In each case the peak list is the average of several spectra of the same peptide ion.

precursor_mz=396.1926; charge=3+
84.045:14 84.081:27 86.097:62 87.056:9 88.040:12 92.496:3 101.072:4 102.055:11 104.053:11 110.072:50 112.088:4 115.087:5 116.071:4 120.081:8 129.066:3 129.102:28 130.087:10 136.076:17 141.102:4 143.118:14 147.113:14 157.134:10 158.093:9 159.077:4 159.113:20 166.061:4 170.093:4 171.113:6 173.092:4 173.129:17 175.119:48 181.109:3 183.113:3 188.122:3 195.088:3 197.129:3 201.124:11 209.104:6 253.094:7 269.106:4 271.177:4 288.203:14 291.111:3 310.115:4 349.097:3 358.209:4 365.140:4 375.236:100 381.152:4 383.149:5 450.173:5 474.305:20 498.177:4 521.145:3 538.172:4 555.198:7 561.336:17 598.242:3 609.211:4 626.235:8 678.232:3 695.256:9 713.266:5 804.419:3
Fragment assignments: 175.119 is y1, 288.203 is y2, 375.236 is y3, 188.122 is y3²⁺, 474.305 is y4, 561.336 is y5, 804.419 is y8, 383.149 is b3, 498.177 is b4, 555.198 is b5, 626.235 is b6, 713.266 is b7, 158.093 is y1-NH3, 271.177 is y2-NH3, 358.209 is y3-NH3, 365.140 is b3-H2O, 538.172 is b5-NH3, 609.211 is b6-NH3, 695.256 is b7-H2O, 87.056 is a1, 598.242 is a6, 101.072 is int(GA-CO), 129.066 is int(GA), 159.077 is int(AS), 173.129 is int(SL-CO), 183.113 is int(SL-H2O), 201.124 is int(SL), 253.094 is int(HD), 269.106 is int(MH), 310.115 is int(HDG), 381.152 is int(HDGA), 86.097 is immonium L/I, 88.040 is immonium D, 104.053 is immonium M, 110.072 is immonium H, 112.088 is immonium R-NH3
Leading candidate: NMHDGASVSLR
Probability: 0.99
Modified residues: none | Molecular formula: C47H79N17O17S | Explained intensity: 67% | Cleavages seen: 8 of 10 | Order not shown by the fragments: N1-H3

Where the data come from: Sampled organism(s): Escherichia coli. Peptides were fragmented with HCD.